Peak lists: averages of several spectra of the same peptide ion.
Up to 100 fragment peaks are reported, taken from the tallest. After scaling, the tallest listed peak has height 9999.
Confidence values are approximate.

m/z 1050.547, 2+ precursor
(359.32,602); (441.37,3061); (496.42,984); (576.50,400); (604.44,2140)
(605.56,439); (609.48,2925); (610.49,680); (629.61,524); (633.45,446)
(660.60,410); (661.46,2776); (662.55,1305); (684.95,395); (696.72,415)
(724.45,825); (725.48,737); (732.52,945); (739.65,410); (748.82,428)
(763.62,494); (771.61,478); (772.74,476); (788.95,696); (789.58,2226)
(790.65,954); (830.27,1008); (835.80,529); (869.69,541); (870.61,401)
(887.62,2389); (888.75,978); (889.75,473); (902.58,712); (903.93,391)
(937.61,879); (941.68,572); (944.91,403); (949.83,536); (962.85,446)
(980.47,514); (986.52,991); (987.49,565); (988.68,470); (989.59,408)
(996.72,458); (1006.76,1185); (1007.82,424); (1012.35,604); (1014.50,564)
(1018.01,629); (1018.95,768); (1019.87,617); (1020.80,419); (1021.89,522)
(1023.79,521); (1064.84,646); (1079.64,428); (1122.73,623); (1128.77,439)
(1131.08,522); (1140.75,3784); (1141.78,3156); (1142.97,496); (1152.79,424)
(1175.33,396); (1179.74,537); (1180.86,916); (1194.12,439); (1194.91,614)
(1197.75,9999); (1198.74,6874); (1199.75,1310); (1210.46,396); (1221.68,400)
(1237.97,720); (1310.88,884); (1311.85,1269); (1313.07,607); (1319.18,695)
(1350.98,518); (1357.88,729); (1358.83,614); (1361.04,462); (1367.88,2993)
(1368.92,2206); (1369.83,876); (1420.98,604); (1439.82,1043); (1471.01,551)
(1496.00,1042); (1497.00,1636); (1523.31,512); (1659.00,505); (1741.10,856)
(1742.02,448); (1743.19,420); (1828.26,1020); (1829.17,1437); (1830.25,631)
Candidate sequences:
- [Dimethyl]-EGVKYGAGIGPGVYDIHSPR	99%
Share of listed intensity explained: 49%
Stretches of unproven order: E1-K4, P11-G12, P19-R20
Annotated peaks: 359.32 is y3, 496.42 is y4, 609.48 is y5, 610.49 is y5 isotope, 662.55 is b6, 724.45 is y6, 830.27 is y16 2+, 887.62 is y7, 888.75 is y7 isotope, 986.52 is y8, 987.49 is y8 isotope, 1122.73 is y10-H2O, 1140.75 is y10, 1141.78 is y10 isotope, 1179.74 is y11-H2O, 1197.75 is y11, 1198.74 is y11 isotope, 1310.88 is y12, 1367.88 is y13, 1368.92 is y13 isotope, 1420.98 is y14-H2O, 1496.00 is y15, 1659.00 is y16, 1742.02 is b17, 1743.19 is b17 isotope, 1829.17 is b18, 1830.25 is b18 isotope

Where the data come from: Organism: Arabidopsis thaliana. Fragmentation was carried out by CID. The fragment scans are low resolution (about ±0.5 m/z).